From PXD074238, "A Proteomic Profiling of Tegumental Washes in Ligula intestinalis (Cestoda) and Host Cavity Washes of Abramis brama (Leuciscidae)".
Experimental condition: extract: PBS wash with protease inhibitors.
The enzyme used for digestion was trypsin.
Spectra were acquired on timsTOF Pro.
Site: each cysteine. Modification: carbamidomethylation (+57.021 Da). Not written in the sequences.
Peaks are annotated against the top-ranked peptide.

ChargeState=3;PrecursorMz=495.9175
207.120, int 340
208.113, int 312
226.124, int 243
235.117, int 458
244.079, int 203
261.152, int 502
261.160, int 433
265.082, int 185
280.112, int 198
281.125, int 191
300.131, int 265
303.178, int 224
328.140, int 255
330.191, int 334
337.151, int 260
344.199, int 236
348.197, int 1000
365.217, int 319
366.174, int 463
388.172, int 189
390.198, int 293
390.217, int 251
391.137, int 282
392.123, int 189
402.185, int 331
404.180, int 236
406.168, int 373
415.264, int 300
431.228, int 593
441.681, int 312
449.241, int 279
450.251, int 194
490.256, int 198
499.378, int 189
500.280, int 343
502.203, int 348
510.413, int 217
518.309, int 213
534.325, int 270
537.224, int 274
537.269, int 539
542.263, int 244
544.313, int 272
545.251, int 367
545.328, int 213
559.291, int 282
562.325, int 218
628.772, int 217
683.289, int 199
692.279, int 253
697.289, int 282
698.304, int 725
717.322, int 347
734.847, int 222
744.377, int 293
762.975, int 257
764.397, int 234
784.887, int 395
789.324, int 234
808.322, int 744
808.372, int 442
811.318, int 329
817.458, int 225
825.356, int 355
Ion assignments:
b(3)	348.197
y(6)-NH3	808.322
b(4)-H2O	431.228
y(4)	537.269
y(2)	261.152
y(6)	825.356
y(3)	390.198
y(5)	697.289
b(4)	449.241
b(5)-H2O	544.313
y(6)-H2O 2+	404.180
b(5)	562.325
Peptide call: SFLTLVQCFENK
Estimated confidence: very strong
Modified residues: only the fixed ones
Molecular formula: C67H104N16O20S
Theoretical neutral mass: 1484.7334 Da
Explained intensity: 26%
Cleavages seen: 8 of 11
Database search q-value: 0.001
Measured neutral mass: 1484.731 Da